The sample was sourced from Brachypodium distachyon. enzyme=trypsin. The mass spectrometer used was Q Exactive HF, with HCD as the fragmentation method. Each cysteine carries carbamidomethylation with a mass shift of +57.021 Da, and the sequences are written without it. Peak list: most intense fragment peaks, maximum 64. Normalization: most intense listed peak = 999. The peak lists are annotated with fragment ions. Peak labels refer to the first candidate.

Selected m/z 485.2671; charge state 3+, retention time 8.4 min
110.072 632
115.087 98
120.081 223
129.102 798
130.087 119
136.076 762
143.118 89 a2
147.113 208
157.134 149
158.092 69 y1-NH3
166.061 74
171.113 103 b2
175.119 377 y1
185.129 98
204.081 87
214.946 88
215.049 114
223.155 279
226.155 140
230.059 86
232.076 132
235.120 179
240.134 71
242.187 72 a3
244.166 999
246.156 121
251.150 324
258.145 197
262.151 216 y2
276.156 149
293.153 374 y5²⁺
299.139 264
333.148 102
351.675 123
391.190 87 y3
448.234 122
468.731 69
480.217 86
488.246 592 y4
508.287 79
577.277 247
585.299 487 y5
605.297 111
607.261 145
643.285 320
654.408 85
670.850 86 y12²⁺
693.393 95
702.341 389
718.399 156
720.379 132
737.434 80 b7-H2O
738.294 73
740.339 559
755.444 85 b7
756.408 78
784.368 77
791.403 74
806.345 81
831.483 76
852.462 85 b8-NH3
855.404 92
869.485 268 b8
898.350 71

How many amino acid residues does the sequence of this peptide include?
Number of residues: 13.

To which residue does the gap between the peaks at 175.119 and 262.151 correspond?
The residue matching the gap of 87.032 is serine (S), residue mass 87.032.

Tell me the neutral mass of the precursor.
Evaluating 3 × (m/z − 1.00728) gives 1452.779 Da.

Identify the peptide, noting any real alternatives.
LGVRVETNPPESR
How sure: confident
Next best: none

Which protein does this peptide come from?
(S)-ureidoglycine aminohydrolase cupin domain-containing protein (LOC100825165, I1IY41), residues 45 to 57.